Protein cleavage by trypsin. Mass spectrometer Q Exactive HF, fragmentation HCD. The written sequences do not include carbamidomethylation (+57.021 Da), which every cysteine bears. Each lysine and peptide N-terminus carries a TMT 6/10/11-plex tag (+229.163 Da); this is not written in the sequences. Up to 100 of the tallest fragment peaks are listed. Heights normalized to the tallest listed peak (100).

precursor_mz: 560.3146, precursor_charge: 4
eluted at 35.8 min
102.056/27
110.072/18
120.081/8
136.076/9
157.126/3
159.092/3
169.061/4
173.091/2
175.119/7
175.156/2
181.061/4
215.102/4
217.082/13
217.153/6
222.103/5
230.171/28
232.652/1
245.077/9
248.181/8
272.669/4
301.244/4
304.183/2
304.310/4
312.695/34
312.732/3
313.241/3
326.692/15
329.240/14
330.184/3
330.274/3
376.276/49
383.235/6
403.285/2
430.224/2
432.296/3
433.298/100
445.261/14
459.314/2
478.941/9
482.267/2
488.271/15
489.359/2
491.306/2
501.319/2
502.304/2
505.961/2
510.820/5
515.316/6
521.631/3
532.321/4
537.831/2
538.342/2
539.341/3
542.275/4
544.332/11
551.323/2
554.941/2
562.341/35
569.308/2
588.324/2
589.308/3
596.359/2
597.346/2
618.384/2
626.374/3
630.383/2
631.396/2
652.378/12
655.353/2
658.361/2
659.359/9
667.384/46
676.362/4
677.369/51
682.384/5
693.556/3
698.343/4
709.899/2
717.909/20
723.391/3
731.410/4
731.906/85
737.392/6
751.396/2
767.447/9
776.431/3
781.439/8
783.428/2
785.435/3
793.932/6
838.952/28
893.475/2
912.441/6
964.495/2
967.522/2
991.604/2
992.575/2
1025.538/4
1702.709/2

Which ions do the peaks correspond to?
immonium E 102.056 | immonium H 110.072 | immonium W 159.092 | internal VD 215.102 | internal TD 217.082 | y2^2 217.153 | intact tag 230.171 | internal DE 245.077 | y3-18^2 272.669 | a1 301.244 | b3^2 326.692 | b1 329.240 | y4-18^2 330.184 | y1 376.276 | b4^2 383.235 | y2 433.298 | b9^3 445.261 | b10^3 488.271 | b6-17^2 502.304 | b6^2 510.820 | b2 515.316 | y3-18 544.332 | y3 562.341 | b3 652.378 | y4-18 659.359 | b9^2 667.384 | y4 677.369 | b10-17^2 723.391 | b10^2 731.906 | y11^2 737.392 | y5 776.431 | b11^2 781.439 | y12^2 793.932 | b12^2 838.952

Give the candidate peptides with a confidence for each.
VWHLVRPTDEVDEGK
Reliability: 0.99

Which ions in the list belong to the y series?
y1, y2, y3, y4, y5, y11 and y12.

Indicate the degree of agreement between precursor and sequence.
Theoretical m/z = 560.3125, thus error = +3.7 ppm.

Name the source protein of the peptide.
Plexin-B2 (Plxnb2, A6K7K6), residues 1591 to 1605.